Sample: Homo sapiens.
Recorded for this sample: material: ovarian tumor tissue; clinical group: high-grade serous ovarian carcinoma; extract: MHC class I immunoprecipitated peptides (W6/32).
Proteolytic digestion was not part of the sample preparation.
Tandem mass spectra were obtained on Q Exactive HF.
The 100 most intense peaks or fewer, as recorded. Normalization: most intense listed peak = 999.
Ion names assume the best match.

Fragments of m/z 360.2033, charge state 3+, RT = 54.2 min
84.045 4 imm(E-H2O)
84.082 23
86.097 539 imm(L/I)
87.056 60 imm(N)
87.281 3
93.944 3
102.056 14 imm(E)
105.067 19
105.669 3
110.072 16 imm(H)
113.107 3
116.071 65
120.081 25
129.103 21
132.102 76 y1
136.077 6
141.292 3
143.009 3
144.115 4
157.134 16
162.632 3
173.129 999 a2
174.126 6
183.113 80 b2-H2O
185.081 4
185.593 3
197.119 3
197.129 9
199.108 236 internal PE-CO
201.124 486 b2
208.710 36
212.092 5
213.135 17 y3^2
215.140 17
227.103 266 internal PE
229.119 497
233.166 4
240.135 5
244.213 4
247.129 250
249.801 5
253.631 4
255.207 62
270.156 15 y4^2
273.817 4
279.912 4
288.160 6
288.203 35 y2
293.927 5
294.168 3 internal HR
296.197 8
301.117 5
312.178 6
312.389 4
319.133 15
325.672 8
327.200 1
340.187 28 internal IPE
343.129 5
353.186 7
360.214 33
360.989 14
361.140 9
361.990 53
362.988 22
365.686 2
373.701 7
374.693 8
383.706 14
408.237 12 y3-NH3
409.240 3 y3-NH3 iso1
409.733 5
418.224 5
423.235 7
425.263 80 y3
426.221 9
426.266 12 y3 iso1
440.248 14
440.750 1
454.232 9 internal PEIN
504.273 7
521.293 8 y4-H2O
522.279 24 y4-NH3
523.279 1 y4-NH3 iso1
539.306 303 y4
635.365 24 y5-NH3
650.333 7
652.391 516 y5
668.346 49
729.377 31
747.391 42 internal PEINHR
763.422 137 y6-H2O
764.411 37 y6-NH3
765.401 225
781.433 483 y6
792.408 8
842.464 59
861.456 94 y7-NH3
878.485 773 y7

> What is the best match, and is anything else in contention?
SIPEINHRL
Chance of being right: 90%